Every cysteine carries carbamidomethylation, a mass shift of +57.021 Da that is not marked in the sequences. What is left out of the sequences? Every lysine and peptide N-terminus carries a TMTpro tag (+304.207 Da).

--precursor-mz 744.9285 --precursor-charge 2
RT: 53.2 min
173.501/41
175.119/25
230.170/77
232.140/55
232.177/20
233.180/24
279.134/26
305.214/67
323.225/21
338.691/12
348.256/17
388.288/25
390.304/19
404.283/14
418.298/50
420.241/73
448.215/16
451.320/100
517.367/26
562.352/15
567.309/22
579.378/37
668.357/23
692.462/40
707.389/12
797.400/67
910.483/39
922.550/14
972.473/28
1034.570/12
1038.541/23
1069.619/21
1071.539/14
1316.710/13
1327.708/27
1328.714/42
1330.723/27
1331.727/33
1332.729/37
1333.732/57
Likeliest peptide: DFTELQK
ID confidence: 0.99
Modifications: only the fixed ones | Theoretical neutral mass: 1487.8481 Da | Cleavages seen: 6 of 6 | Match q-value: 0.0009 | From protein: Microtubule-actin cross-linking factor 1 (Macf1, D3ZHV2) | Location: 2240-2246 | Organism: Rattus norvegicus | Observed mass: 1487.842 Da
Fragment matches:
173.501/41 [?]
175.119/25 [?]
230.170/77 [?]
232.140/55 [?]
232.177/20 [?]
233.180/24 [?]
279.134/26 [?]
305.214/67 [tag ion]
323.225/21 [?]
338.691/12 [?]
348.256/17 [?]
388.288/25 [?]
390.304/19 [?]
404.283/14 [?]
418.298/50 [?]
420.241/73 [b1]
448.215/16 [?]
451.320/100 [y1]
517.367/26 [?]
562.352/15 [y2-NH3]
567.309/22 [b2]
579.378/37 [y2]
668.357/23 [b3]
692.462/40 [y3]
707.389/12 [?]
797.400/67 [b4]
910.483/39 [b5]
922.550/14 [y5]
972.473/28 [?]
1034.570/12 [?]
1038.541/23 [b6]
1069.619/21 [y6]
1071.539/14 [?]
1316.710/13 [?]
1327.708/27 [?]
1328.714/42 [?]
1330.723/27 [?]
1331.727/33 [?]
1332.729/37 [?]
1333.732/57 [?]

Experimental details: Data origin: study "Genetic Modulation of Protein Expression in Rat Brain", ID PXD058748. The sample comes from Rattus norvegicus. The sample: material: whole brain. Digestion of the proteins employed trypsin. Acquired on Orbitrap Fusion with HCD.